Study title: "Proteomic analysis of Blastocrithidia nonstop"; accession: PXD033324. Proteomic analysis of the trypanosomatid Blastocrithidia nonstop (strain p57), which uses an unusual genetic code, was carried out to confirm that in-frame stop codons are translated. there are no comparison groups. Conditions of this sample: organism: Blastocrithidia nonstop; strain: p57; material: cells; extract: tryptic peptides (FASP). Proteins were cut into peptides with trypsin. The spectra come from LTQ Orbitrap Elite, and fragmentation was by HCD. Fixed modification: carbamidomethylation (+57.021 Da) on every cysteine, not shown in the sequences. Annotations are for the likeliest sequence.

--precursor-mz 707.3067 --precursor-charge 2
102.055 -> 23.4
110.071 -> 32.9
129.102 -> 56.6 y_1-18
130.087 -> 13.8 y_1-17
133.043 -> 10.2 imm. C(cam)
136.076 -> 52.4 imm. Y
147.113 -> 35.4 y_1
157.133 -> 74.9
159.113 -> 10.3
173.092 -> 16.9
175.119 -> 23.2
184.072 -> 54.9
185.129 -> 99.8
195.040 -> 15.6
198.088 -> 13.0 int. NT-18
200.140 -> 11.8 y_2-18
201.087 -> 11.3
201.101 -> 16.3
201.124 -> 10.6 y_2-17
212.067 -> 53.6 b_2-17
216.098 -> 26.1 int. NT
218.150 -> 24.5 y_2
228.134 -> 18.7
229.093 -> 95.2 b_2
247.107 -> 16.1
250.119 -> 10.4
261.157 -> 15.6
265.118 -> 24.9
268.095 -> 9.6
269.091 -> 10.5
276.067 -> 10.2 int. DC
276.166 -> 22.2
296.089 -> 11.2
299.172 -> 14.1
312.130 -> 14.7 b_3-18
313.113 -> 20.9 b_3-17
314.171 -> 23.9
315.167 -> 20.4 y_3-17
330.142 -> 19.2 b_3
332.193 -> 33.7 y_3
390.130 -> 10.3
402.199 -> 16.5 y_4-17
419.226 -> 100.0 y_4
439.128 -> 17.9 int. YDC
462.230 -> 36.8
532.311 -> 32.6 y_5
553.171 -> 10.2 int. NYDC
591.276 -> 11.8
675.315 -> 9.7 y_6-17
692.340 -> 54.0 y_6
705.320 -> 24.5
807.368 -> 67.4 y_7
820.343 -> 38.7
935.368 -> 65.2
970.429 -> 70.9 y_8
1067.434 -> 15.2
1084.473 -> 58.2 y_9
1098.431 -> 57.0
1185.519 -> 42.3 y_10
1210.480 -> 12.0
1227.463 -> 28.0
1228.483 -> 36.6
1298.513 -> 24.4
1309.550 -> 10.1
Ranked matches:
1. NNTNYDCISNAK (confident)
PTMs: only the fixed ones | Molecular formula: C56H88N18O23S | Calculated monoisotopic mass: 1412.5990 Da | Error: -0.1 ppm | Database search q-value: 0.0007 | Precursor neutral mass: 1412.599 Da